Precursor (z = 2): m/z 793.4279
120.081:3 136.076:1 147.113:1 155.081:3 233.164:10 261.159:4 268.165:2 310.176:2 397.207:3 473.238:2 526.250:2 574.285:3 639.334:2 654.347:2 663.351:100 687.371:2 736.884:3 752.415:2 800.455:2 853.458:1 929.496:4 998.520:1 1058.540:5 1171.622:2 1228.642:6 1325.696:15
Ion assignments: {"663.351": "y11++", "1325.696": "y11", "233.164": "a2", "1228.642": "y10", "1058.540": "y8", "261.159": "b2", "929.496": "y7", "736.884": "y12++", "574.285": "y4", "155.081": "internal PG", "120.081": "immonium F", "397.207": "internal PGLE", "268.165": "internal PGL", "687.371": "y5", "1171.622": "y9", "654.347": "y11-H2O++", "310.176": "y2", "800.455": "y6", "473.238": "y3", "526.250": "internal PGLEE", "639.334": "internal PGLEEL", "147.113": "y1", "136.076": "immonium Y"}
Shortlist:
1. LFPGLEELLTYYK (prob. 99%)
Chemical formula: C78H116N14O21 | Theoretical neutral mass: 1584.8439 Da | Mass error: -1.7 ppm | Bonds covered: 12 of 12

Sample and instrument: The sample: run type: standard. Frag. method: HCD. Origin: chemical peptide synthesis.